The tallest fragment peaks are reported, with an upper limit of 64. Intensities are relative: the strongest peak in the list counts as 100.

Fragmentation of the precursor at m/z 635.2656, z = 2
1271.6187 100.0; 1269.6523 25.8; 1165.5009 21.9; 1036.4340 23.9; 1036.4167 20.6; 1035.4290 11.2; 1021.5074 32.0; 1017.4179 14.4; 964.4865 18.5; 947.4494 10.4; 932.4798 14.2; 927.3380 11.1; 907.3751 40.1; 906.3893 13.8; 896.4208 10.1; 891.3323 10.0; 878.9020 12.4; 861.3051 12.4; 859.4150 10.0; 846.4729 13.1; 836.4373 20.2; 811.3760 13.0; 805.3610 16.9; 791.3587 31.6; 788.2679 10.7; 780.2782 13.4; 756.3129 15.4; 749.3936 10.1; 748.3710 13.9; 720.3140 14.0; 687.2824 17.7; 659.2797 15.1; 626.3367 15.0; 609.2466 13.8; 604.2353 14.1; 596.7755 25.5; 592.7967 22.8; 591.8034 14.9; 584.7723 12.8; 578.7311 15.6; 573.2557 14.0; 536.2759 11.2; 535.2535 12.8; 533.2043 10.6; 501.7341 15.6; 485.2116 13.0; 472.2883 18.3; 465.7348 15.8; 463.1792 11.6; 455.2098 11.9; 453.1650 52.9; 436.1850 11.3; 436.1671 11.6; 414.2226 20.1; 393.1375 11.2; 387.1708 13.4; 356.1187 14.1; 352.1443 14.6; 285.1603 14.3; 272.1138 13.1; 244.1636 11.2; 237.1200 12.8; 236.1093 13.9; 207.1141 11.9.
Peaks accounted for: 720.31 y5, 791.36 y6 +A, 906.39 y7 +D, 1035.43 y8 +E, 687.28 b6, 352.14 y5-NH3(2+), 387.17 y6-H2O(2+), 1017.42 y8-H2O, 207.11 a2
What it could be:
* SFEDAHEFC[Carbamidomethyl]K - 0.90
PTMs: carbamidomethylation on C9
Calculated mass: 1268.5132 Da
Cleavages seen: 5 of 9
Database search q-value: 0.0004
Organism: Mus musculus
Order taken from the database: S1-F2, E7-K10

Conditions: This sample is of Mus musculus origin. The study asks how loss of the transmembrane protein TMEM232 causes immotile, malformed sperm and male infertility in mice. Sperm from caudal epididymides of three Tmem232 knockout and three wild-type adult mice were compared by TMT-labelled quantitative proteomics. Protease: trypsin. The peptides were measured on timsTOF Pro. Fragment peaks have been charge-reduced to 1+ wherever their charge could be determined.